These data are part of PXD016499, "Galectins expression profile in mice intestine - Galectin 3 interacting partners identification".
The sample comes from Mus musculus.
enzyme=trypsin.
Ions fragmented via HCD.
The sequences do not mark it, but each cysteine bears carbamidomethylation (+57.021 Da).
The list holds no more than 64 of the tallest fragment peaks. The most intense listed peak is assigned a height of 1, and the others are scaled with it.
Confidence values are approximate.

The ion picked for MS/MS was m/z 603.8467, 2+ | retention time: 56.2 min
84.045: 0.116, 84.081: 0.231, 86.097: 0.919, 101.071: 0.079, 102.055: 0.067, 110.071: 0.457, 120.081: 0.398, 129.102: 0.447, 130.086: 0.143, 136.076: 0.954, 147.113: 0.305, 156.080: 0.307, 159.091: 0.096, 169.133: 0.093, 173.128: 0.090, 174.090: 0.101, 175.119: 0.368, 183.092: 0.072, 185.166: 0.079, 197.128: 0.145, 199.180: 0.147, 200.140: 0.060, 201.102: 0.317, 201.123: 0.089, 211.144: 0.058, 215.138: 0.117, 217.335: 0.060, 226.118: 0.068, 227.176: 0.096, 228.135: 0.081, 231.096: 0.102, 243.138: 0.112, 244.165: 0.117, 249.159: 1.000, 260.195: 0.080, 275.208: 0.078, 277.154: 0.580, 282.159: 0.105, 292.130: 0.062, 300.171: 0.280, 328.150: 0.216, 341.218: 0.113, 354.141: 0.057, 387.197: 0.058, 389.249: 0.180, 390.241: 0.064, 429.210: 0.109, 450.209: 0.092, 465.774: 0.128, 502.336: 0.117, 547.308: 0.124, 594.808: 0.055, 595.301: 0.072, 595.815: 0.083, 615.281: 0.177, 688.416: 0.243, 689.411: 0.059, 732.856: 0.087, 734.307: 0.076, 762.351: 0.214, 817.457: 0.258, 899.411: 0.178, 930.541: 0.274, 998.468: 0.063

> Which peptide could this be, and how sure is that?
1) LYLEWINKK (high, 99%)

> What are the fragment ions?
84.045 immonium E-H2O, 84.081 immonium K-NH3, 86.097 immonium L/I, 102.055 immonium E, 129.102 y1-H2O+, 130.086 y1-NH3+, 136.076 immonium Y, 147.113 y1+, 159.091 immonium W, 200.140 int(IN-CO), 228.135 int(IN), 249.159 a2+, 275.208 y2+, 277.154 b2+, 300.171 int(WI), 389.249 y3+, 390.241 b3+, 429.210 int(LEW), 465.774 y7++, 502.336 y4+, 547.308 y8++, 688.416 y5+, 817.457 y6+, 930.541 y7+

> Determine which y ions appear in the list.
y1, y2, y3, y4, y5, y6, y7 and y8.